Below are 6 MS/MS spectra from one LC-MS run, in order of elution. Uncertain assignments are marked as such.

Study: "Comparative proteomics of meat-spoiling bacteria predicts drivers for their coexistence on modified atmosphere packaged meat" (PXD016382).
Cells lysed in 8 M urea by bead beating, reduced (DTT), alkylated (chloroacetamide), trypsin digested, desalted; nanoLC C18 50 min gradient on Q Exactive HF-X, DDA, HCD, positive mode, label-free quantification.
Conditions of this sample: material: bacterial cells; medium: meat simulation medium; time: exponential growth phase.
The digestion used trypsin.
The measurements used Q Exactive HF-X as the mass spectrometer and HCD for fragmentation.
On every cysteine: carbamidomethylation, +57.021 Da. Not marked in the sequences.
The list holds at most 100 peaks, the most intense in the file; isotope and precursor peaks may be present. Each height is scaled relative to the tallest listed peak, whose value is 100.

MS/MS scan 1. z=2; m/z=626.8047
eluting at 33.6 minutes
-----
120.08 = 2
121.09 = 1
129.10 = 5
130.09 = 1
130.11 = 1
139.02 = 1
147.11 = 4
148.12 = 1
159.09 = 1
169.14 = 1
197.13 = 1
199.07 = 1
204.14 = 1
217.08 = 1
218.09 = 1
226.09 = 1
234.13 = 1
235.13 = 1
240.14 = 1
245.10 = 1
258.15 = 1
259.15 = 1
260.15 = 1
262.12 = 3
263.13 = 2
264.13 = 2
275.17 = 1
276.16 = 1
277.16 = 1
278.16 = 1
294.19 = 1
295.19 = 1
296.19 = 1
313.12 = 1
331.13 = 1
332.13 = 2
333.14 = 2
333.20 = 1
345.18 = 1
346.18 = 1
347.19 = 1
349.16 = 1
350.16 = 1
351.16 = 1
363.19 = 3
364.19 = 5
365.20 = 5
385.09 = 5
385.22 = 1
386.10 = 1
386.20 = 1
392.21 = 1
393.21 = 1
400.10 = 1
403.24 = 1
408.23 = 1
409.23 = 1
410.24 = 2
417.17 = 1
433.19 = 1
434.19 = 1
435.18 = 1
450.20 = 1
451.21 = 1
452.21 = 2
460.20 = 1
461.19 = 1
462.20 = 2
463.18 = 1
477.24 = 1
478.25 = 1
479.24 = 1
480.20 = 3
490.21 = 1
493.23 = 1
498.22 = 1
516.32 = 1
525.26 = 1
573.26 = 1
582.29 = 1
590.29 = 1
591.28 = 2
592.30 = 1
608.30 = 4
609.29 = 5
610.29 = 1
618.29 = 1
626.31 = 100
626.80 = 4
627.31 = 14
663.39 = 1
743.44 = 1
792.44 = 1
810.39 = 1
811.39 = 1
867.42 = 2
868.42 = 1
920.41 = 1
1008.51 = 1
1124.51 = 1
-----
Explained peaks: 147.11 [y1 +K]; 333.20 [y2 +W]; 493.23 [y3 +C]; 592.30 [y4 +V]; 434.19 [y6^2 +CD]; 1124.51 [y9 +GTV]; 920.41 [b8]; 129.10 [y1-H2O]; 130.09 [y1-NH3]; 618.29 [p-NH3^2]; 626.80 [p^2]; 159.09 [imm. W]; 130.11 [y1-H2O 13C]; 148.12 [y1 13C]
Matches:
#1 KGTVCDVCWK (90%)
Formula: C53H85N15O16S2
Precursor mass error: +16.6 ppm
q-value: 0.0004
From protein: 30S ribosomal protein S27ae (RAK27_07780, A0AAW9K2N7)
Order taken from the database: G2-V4, C5-D6

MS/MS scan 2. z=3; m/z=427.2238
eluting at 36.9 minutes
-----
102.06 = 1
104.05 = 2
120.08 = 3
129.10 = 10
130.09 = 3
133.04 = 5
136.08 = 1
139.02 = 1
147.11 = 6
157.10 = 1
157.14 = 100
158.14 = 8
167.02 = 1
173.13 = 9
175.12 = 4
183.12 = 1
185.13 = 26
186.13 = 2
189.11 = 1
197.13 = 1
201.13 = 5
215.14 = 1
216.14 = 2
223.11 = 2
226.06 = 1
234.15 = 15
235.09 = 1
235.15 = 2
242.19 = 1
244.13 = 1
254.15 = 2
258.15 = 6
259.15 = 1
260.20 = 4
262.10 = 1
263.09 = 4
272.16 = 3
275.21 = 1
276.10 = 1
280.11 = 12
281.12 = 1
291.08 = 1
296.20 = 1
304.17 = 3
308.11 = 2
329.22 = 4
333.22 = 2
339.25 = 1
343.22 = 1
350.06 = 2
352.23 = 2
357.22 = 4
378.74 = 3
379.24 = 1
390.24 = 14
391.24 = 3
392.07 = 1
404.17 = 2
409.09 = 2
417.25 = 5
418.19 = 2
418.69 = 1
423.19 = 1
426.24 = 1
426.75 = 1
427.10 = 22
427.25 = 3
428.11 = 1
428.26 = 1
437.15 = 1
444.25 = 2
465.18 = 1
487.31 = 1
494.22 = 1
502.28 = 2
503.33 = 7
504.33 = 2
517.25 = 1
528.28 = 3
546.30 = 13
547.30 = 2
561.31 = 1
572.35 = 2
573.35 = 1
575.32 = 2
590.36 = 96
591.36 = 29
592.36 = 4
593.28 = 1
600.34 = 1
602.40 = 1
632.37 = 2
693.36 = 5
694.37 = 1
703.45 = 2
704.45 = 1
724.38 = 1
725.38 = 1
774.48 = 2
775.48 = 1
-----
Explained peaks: 147.11 [y1 +K]; 275.21 [y2 +K]; 632.37 [y5 +DEL]; 276.10 [b2 +M(ox)Q]; 404.17 [b3 +Q]; 517.25 [b4 +L]; 130.09 [y1-NH3]; 104.05 [imm. M]
Matches:
#1 M(ox)QQLMDELKK (75%)
#2 MQQLM(ox)DELKK (15%)
Too few site-determining ions to place the modification firmly.

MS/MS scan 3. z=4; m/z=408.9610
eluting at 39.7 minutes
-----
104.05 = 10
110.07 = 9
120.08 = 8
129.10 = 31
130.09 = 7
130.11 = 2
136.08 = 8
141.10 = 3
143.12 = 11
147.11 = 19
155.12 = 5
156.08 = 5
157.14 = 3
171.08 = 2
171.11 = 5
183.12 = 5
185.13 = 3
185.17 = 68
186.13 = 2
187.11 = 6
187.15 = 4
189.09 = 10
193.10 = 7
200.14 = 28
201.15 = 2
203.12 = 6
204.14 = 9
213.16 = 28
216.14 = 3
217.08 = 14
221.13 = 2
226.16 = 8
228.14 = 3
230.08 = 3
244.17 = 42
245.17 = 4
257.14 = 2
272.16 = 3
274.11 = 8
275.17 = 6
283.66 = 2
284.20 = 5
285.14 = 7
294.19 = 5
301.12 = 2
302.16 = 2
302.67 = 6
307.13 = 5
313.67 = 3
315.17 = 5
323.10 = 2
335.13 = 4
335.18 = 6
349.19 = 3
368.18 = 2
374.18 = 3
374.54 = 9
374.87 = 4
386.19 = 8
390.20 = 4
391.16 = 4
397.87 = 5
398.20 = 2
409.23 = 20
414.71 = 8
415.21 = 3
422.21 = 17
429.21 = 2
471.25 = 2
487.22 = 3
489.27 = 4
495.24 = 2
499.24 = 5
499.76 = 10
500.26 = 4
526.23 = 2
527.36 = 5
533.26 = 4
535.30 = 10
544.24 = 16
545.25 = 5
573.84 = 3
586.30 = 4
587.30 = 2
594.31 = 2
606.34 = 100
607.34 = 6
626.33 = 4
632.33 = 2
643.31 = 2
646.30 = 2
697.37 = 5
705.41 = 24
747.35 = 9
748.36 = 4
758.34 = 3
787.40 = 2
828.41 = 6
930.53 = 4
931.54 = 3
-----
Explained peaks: 147.11 [y1 +K]; 244.17 [y2 +P]; 787.40 [y8]; 386.19 [b3 +TFH]; 533.26 [b4 +F]; 632.33 [b5 +V]; 747.35 [b6 +D]; 374.18 [b6^2]; 129.10 [y1-H2O]; 130.09 [y1-NH3]; 226.16 [y2-H2O]; 368.18 [b3-H2O]; 828.41 [b7-H2O]; 414.71 [b7-H2O^2]; 221.13 [a2]; 110.07 [imm. H]; 120.08 [imm. F]; 130.11 [y1-H2O 13C]; 245.17 [y2 13C]; 415.21 [b7-H2O^2 13C]; 748.36 [b6 13C]
Matches:
#1 TFHFVDVGGDAKDPK (99%)
Formula: C74H109N19O23
Precursor mass error: +12.5 ppm
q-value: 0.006
From protein: Pitrilysin family protein (RAK27_06500, A0AAW9K7N5)
Order taken from the database: T1-H3, G8-D13
Another precursor seems to contribute: IVAISMGK (2+, m/z 409.75): 204.14 [y2]; 213.16 [b2]; 284.20 [b3]; 335.18 [y3]; 422.21 [y4]; 535.30 [y5]; 606.34 [y6]; 705.41 [y7]

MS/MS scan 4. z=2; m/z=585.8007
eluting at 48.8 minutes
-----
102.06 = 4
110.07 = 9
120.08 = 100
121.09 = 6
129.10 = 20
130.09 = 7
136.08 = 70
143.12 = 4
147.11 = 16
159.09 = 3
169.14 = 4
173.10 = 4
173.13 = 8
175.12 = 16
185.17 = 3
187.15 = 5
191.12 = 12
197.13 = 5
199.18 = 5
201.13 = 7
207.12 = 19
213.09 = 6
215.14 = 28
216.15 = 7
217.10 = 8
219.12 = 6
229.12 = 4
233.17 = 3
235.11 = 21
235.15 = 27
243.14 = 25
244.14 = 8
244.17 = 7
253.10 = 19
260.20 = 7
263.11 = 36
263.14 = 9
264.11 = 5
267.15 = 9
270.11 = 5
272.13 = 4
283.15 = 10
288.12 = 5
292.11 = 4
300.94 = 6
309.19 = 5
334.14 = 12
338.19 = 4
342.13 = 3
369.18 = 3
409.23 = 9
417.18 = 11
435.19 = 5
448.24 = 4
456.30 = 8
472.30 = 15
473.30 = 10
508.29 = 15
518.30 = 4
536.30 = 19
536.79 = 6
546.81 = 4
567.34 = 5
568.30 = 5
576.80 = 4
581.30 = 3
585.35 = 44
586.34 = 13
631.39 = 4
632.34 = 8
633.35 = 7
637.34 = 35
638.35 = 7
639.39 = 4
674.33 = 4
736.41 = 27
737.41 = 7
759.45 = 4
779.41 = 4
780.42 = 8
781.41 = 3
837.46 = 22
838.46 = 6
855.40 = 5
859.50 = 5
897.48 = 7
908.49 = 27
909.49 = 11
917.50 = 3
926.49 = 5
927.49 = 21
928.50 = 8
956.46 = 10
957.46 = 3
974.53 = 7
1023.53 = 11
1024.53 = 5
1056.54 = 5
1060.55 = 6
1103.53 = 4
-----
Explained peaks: 175.12 [y1 +R]; 338.19 [y2 +Y]; 409.23 [y3 +A]; 508.29 [y4 +V]; 637.34 [y5 +E]; 736.41 [y6 +V]; 837.46 [y7 +T]; 908.49 [y8 +A]; 1023.53 [y9 +D]; 263.11 [b2 +FD]; 334.14 [b3 +A]; 435.19 [b4 +T]; 417.18 [b4-H2O]; 235.11 [a2]; 576.80 [p-H2O^2]; 173.10 [AT internal]; 173.13 [TV-CO internal]; 201.13 [TV internal]; 229.12 [VE internal]; 270.11 [DAT-H2O internal]; 288.12 [DAT internal]; 102.06 [imm. E]; 120.08 [imm. F]; 136.08 [imm. Y]; 121.09 [imm. F 13C]; 264.11 [b2 13C]; 638.35 [y5 13C]; 737.41 [y6 13C]; 838.46 [y7 13C]; 909.49 [y8 13C]; 1024.53 [y9 13C]
Matches:
#1 FDATVEVAYR (99%)
Formula: C53H79N13O17
Precursor mass error: +12.9 ppm
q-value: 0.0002
Order taken from the database: none
Another precursor seems to contribute: LEFFNAGGSVK (2+, m/z 584.81): 147.11 [y1]; 243.14 [b2]; 518.30 [y6]; 632.34 [y7]; 779.41 [y8]; 926.49 [y9]

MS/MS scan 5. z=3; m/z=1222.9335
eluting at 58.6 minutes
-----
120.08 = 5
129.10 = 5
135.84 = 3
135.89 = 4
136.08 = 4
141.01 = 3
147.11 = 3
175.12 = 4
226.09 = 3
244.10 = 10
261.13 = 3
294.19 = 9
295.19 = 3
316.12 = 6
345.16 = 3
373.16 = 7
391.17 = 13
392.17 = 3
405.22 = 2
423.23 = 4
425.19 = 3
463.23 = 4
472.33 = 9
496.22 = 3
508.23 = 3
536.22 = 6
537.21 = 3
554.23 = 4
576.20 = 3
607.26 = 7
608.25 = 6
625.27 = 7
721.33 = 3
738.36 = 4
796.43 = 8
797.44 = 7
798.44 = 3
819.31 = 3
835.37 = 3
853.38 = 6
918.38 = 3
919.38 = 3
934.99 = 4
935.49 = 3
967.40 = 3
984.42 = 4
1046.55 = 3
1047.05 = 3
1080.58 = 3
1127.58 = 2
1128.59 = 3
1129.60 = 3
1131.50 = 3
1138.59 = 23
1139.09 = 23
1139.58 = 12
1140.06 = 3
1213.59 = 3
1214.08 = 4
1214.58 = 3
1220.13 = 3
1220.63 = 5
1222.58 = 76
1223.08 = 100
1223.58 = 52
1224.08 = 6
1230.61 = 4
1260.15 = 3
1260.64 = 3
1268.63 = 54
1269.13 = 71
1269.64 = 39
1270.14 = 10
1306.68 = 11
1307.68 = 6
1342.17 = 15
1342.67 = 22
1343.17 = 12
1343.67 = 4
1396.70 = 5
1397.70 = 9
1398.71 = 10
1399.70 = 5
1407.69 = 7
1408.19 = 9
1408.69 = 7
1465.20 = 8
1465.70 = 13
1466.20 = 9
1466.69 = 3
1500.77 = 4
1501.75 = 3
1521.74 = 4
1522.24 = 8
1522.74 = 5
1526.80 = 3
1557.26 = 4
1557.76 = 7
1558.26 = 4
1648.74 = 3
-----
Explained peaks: 175.12 [y1 +R]; 472.33 [y4 +ILA]; 294.19 [y5^2 +D]; 1080.58 [y10]; 1306.68 [y12 +PE]; 1500.77 [y14 +GH]; 1046.55 [y20^2]; 1138.59 [y22^2 +PS]; 1220.13 [y23^2 +Y]; 1268.63 [y24^2 +P]; 1342.17 [y25^2 +F]; 1407.69 [y26^2 +M]; 1465.20 [y27^2 +D]; 1521.74 [y28^2 +L]; 1557.26 [y29^2 +A]; 244.10 [b2 +EN]; 391.17 [b3 +F]; 554.23 [b4 +Y]; 625.27 [b5 +A]; 738.36 [b6 +L]; 853.38 [b7 +D]; 984.42 [b8 +M]; 1131.50 [b9 +F]; 1129.60 [y22-H2O^2]; 1260.15 [y24-NH3^2]; 1398.71 [y26-H2O^2]; 226.09 [b2-H2O]; 373.16 [b3-H2O]; 536.22 [b4-H2O]; 537.21 [b4-NH3]; 607.26 [b5-H2O]; 608.25 [b5-NH3]; 721.33 [b6-NH3]; 835.37 [b7-H2O]; 967.40 [b8-NH3]; 261.13 [PY internal]; 425.19 [NFY internal]; 463.23 [YALD internal]; 496.22 [NFYA internal]; 120.08 [imm. F]; 136.08 [imm. Y]; 392.17 [b3 13C]; 1047.05 [y20^2 13C]; 1139.09 [y22^2 13C]; 1139.58 [y22^2 13C2]; 1220.63 [y23^2 13C]; 1260.64 [y24-NH3^2 13C]; 1269.13 [y24^2 13C]; 1269.64 [y24^2 13C2]; 1270.14 [y24^2 13C3]; 1307.68 [y12 13C]; 1342.67 [y25^2 13C]; 1343.17 [y25^2 13C2]; 1343.67 [y25^2 13C3]; 1408.19 [y26^2 13C]; 1408.69 [y26^2 13C2]; 1465.70 [y27^2 13C]; 1466.20 [y27^2 13C2]; 1466.69 [y27^2 13C3]; 1522.24 [y28^2 13C]; 1522.74 [y28^2 13C2]; 1557.76 [y29^2 13C]; 1558.26 [y29^2 13C2]
Matches:
#1 ENFYALDMFPYPSGQGLHVGHPEGYTATDILAR (99%)
Formula: C167H240N42O50S
Precursor mass error: +14.7 ppm
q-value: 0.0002
Order taken from the database: E1-N2, P12-S13, G14-V19, G20-H21, P22-E23, G24-T28, I30-A32
Another precursor seems to contribute: DEAMEWGVKPGDMVTPYIEFK (2+, m/z 1221.59): 147.11 [y1]; 316.12 [b3]; 423.23 [y3]; 576.20 [b5]; 796.43 [y6]; 819.31 [b7]; 918.38 [b8]; 1396.70 [y12]

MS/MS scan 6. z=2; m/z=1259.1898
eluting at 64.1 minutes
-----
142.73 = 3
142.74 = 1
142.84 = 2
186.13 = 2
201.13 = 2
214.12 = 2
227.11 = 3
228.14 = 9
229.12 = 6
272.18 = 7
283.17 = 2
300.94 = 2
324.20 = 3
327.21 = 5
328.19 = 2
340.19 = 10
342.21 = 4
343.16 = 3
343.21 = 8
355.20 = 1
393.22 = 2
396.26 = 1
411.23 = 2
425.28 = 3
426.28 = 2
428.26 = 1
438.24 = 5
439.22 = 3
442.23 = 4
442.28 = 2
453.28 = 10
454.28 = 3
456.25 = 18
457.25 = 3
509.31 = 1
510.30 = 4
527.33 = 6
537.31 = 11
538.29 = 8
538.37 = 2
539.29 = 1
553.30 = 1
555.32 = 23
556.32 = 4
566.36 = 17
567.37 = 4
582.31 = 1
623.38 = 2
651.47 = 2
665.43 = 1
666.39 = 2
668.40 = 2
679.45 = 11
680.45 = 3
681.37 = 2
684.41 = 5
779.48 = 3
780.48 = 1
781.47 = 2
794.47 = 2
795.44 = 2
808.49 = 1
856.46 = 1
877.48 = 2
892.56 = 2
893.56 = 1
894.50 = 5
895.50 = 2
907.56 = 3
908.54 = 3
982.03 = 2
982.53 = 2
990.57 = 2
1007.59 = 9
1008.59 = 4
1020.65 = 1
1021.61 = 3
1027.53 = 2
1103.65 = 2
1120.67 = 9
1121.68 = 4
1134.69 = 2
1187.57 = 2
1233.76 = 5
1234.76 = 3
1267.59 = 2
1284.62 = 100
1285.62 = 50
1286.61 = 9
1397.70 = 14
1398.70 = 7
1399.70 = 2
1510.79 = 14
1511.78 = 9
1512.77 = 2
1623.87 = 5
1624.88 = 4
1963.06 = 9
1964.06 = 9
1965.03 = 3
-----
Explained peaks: 272.18 [y2 +PR]; 343.21 [y3 +A]; 442.28 [y4 +V]; 684.41 [y6 +EI]; 856.46 [y8 +GD]; 1027.53 [y10 +GN]; 1187.57 [y11 +C]; 1284.62 [y12 +P]; 1397.70 [y13 +I]; 1510.79 [y14 +L]; 1623.87 [y15 +I]; 1963.06 [y18 +PEL]; 982.03 [y18^2]; 229.12 [b2 +EV]; 342.21 [b3 +L]; 456.25 [b4 +N]; 555.32 [b5 +V]; 894.50 [b8 +PEL]; 1007.59 [b9 +I]; 1120.67 [b10 +L]; 1233.76 [b11 +I]; 1267.59 [y12-NH3]; 324.20 [b3-H2O]; 438.24 [b4-H2O]; 439.22 [b4-NH3]; 537.31 [b5-H2O]; 538.29 [b5-NH3]; 877.48 [b8-NH3]; 990.57 [b9-NH3]; 1103.65 [b10-NH3]; 201.13 [a2]; 428.26 [a4]; 527.33 [a5]; 186.13 [NV-CO internal]; 214.12 [NV internal]; 227.11 [PE internal]; 228.14 [LN internal]; 327.21 [VLN internal]; 340.19 [PEL internal]; 426.28 [VLNV internal]; 453.28 [PELI internal]; 566.36 [PELIL internal]; 679.45 [PELILI internal]; 454.28 [PELI internal 13C]; 457.25 [b4 13C]; 556.32 [b5 13C]; 567.37 [PELIL internal 13C]; 680.45 [PELILI internal 13C]; 895.50 [b8 13C]; 982.53 [y18^2 13C]; 1008.59 [b9 13C]; 1121.68 [b10 13C]; 1234.76 [b11 13C]; 1285.62 [y12 13C]; 1286.61 [y12 13C2]; 1398.70 [y13 13C]; 1399.70 [y13 13C2]; 1511.78 [y14 13C]; 1624.88 [y15 13C]; 1964.06 [y18 13C]
Matches:
#1 EVLNVPELILIPCGNGDEIVAPR (99%)
Formula: C111H185N29O35S
Precursor mass error: +13.6 ppm
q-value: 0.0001
From protein: Arginine deiminase (arcA, A0AAW9JM70)
Order taken from the database: E1-V2, P6-L8, G14-N15, G16-D17, E18-I19, P22-R23